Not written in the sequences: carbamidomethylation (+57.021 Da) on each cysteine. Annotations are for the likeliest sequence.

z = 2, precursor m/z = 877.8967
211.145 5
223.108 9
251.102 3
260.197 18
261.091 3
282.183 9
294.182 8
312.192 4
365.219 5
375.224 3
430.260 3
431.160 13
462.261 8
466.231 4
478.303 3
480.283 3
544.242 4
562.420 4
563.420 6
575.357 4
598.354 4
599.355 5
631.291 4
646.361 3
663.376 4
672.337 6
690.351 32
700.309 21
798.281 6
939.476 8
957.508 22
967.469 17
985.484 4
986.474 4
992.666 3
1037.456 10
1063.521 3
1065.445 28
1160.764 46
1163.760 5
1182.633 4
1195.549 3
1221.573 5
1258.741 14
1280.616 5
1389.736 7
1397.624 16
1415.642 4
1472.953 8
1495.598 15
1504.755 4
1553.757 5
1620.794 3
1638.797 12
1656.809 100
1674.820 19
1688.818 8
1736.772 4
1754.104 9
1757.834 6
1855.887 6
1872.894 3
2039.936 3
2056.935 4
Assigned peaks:
- 260.197: y2 +LK
- 375.224: y3 +D
- 462.261: y4 +S
- 690.351: y6 +PM
- 957.508: y9 +PGL
- 1280.616: y11 +RS(+79.97)
- 261.091: b2 +ME
- 631.291: b5 +VDR
- 798.281: b6 +S(+79.97)
- 1065.445: b9 +PGL
- 1495.598: b13
- 672.337: y6-H2O
- 1182.633: y11-H3PO4
- 700.309: b6-H3PO4
- 967.469: b9-H3PO4
- 1397.624: b13-H3PO4
- 1037.456: a9
- 365.219: int(PGLP)
- 431.160: int(PMSD)
- 544.242: int(PMSDL)
Putative peptide: MEVDRS(+79.97)PGLPMSDLK [99%]
Modified residues: phosphorylation on S6 | Elemental formula: C70H120N19O27PS2 | Error: +0.5 ppm | Bonds covered: 8 of 14 | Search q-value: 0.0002 | Taxon: Homo sapiens | Neutral mass: 1753.779 Da | Stretches of unproven order: M1-E2, V3-D4, P7-L9, P10-M11, L14-K15

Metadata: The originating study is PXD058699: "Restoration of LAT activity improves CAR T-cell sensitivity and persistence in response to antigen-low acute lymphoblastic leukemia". The origin of the sample is Homo sapiens. Peptides were produced with trypsin as the protease. The instrument in this experiment was Q Exactive HF-X. Fragment peaks have been charge-reduced to 1+ wherever their charge could be determined.